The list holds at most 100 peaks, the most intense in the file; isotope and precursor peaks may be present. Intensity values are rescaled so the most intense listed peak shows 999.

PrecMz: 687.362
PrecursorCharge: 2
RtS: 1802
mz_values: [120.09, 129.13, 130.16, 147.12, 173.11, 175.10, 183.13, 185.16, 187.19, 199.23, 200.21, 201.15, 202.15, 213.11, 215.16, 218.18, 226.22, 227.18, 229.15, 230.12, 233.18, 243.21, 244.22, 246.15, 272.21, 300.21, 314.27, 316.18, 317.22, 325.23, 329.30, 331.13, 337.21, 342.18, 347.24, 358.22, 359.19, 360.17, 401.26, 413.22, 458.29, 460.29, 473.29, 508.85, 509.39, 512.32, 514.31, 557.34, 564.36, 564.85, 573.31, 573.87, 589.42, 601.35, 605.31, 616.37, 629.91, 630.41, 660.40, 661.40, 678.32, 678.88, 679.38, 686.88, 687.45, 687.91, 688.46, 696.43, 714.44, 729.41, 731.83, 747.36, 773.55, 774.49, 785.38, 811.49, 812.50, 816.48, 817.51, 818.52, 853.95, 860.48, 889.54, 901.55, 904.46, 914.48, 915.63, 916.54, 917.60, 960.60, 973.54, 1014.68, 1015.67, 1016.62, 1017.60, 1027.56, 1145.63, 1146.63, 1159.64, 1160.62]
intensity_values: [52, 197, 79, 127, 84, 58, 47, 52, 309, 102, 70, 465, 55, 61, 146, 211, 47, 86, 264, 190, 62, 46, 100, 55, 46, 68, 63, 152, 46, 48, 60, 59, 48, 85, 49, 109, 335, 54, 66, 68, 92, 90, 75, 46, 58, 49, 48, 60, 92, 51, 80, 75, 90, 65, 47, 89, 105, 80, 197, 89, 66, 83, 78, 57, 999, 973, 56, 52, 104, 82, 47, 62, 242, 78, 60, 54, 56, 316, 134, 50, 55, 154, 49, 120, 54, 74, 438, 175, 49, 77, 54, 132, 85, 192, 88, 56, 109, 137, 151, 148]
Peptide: DLEDKIAELEAK
Estimated confidence: very strong
PTMs: none; Elemental formula: C59H100N14O23; Matched intensity: 29%; Backbone bonds with an ion: 11 of 11; Protein's organism: Nitrosopumilus maritimus; Observed mass: 1372.709 Da; Stretches of unproven order: none
Fragment matches: 147.12 y1+; 218.18 y2+; 347.24 y3+; 460.29 y4+; 589.42 y5+; 660.40 y6+; 773.55 y7+; 901.55 y8+; 1016.62 y9+; 508.85 y9++; 1145.63 y10+; 629.91 y11++; 229.15 b2+; 358.22 b3+; 473.29 b4+; 601.35 b5+; 714.44 b6+; 785.38 b7+; 914.48 b8+; 1027.56 b9+; 129.13 y1-H2O+; 696.43 b6-H2O+; 201.15 a2+; 678.32 p-H2O++; 661.40 y6+ isotope; 774.49 y7+ isotope; 1017.60 y9+ isotope

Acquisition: This sample is of Nitrosopumilus maritimus SCM1 origin. Recorded for this sample: strain: SCM1; material: whole cells; medium: trace metal clean medium with 1 mM ammonia. The proteins were cleaved with trypsin. The instrument used was Orbitrap Fusion. Expect fragment mass errors of up to 0.5 m/z.